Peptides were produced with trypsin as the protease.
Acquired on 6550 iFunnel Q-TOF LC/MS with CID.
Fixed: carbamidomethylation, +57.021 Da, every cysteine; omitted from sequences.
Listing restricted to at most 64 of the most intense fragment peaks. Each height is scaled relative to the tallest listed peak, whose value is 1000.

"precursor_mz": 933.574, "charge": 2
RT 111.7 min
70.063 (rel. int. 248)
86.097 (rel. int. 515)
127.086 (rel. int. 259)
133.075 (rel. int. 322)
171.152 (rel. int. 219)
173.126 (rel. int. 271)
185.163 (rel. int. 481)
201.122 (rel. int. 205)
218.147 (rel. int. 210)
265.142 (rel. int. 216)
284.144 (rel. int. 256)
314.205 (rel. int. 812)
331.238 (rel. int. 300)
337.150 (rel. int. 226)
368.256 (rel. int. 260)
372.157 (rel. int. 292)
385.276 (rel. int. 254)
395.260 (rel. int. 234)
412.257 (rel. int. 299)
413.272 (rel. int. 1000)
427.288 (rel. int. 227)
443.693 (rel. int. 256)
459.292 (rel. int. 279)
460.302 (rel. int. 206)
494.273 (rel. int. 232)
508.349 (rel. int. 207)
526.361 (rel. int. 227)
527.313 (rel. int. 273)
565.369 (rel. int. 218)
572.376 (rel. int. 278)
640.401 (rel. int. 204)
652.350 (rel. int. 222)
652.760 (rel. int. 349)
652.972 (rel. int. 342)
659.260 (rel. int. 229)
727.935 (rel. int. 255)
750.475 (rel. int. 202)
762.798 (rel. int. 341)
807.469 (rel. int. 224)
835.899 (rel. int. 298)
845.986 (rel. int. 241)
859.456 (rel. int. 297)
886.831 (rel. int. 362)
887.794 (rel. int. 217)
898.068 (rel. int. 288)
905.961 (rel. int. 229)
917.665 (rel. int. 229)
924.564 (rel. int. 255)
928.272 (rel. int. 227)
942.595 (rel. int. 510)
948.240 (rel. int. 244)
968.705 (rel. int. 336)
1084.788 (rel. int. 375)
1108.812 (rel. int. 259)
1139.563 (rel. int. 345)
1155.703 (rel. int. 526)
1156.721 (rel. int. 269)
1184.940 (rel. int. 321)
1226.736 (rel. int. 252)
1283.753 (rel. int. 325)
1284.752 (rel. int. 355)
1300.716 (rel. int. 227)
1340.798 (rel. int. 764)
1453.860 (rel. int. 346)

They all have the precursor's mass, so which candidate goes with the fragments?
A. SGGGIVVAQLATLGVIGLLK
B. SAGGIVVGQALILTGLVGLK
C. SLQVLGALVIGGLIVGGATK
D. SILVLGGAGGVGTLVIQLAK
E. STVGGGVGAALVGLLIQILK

Best fit: D
Per candidate, the matched b and y ions number 0 for A, 0 for B, 1 for C, 16 for D and 0 for E.

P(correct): 0.99
Explained peaks: immonium L/I at 86.097; a2 at 173.126; b2 at 201.122; y2 at 218.147; b3 at 314.205; y3 at 331.238; a4 at 385.276; b4-H2O at 395.260; b4 at 413.272; internal TLVI at 427.288; y4 at 459.292; b5-H2O at 508.349; b5 at 526.361; b6-H2O at 565.369; y5 at 572.376; b7 at 640.401; b10-H2O at 807.469; b11 at 924.564; y9 at 942.595; y12 at 1155.703; y13 at 1226.736; y14 at 1283.753; y14 13C at 1284.752; y15 at 1340.798; y16 at 1453.860